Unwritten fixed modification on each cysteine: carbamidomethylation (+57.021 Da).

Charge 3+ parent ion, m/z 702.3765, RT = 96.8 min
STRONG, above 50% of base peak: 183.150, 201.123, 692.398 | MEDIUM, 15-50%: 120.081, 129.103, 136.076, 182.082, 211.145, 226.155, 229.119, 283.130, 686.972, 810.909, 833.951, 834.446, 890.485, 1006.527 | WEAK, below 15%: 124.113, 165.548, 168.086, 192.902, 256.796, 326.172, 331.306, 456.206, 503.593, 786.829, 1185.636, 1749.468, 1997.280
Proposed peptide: DLPLFSQKAVENAPKLATY
Probability correct: 90%
Elemental formula: C97H153N23O29
Calculated mass: 2104.1205 Da
Bond coverage: 7 of 18
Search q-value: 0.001
Protein's organism: Trichoplusia ni
Annotated peaks: 201.123 -> a2, 692.398 -> y6, 183.150 -> int LP-28, 136.076 -> immonium Y, 211.145 -> int LP, 182.082 -> y1, 834.446 -> y15^2+ iso1, 120.081 -> immonium F, 226.155 -> int PK, 833.951 -> y15^2+, 283.130 -> y2, 1006.527 -> y9, 229.119 -> b2, 890.485 -> y16^2+, 326.172 -> b3

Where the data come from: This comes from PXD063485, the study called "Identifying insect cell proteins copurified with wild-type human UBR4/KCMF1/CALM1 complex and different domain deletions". The sample material stems from Trichoplusia ni. Conditions of this sample: strain: High Five cells; material: purified recombinant human UBR4/KCMF1/CALM1 complex with copurified insect proteins; extract: HisTrap affinity and size-exclusion purification. Digestion enzyme: Asp-N. Run on Orbitrap Exploris 480, fragmented with HCD.